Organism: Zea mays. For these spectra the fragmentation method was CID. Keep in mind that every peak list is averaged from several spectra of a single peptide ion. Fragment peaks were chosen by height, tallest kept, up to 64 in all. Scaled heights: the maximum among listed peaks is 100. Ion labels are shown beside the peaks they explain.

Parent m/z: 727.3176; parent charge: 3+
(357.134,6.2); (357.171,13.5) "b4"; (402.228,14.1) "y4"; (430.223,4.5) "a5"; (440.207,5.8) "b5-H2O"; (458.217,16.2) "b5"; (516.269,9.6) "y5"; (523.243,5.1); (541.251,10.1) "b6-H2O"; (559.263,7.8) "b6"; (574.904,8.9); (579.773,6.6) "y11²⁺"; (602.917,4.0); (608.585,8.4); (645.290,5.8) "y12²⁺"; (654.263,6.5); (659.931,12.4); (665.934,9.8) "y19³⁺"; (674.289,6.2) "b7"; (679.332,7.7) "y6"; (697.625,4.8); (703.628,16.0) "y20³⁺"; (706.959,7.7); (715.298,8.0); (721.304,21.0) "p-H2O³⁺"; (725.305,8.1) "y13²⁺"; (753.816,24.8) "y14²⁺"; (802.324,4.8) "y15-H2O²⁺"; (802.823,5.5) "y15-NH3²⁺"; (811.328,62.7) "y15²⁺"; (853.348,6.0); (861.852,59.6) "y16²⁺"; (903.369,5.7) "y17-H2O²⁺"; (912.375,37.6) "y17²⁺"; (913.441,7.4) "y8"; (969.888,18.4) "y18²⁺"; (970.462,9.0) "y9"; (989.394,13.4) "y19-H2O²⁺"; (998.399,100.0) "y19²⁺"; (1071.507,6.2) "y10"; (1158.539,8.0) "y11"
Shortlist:
- ALGDTTN(deam)GC(cam)MSTGPHYNPASK (near certain, 99%)
Intensity explained: 87%